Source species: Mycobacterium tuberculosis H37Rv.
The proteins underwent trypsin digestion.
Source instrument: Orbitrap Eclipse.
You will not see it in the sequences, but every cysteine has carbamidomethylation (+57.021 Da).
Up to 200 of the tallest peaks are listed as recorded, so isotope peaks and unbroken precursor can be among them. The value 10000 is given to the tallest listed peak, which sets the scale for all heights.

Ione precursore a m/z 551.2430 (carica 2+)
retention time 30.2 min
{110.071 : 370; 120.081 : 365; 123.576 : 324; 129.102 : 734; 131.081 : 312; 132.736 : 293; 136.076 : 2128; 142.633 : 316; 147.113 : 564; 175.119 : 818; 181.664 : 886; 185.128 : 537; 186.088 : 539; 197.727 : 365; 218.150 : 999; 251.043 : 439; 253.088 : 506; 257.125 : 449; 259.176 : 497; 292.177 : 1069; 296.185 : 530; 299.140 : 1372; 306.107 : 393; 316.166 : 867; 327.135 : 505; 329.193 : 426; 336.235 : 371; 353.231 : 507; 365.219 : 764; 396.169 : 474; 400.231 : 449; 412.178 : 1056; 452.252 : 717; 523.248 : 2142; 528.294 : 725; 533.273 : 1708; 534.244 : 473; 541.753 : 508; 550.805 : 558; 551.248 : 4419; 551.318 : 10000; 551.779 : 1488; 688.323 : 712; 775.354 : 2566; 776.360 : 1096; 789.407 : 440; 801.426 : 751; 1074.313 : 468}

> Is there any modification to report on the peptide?
Nope.

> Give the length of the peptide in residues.
Length: 9 residues.

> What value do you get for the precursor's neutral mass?
It comes to 1100.471 Da, via (m/z − 1.00728) × 2.

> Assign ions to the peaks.
immonium Y (136.076) | y1 (175.119) | a2 (299.140) | b2 (327.135) | y3 (329.193) | y4 (400.231) | y5 (528.294) | prec 2+ (551.248) | y6 (688.323) | y7 (775.354) | y7 iso1 (776.360)

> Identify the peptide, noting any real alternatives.
YYSCQAPGR
Match probability: 0.99

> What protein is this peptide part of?
Heme uptake protein MmpL11 (mmpL11, P9WJT9), residues 907 to 915.

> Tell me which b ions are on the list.
b2.

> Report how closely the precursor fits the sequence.
+0.5 ppm, based on a calculated m/z of 551.2427.

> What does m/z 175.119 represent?
The ion at m/z 175.119 is y1, corresponding to the last residue (R), charge 1+.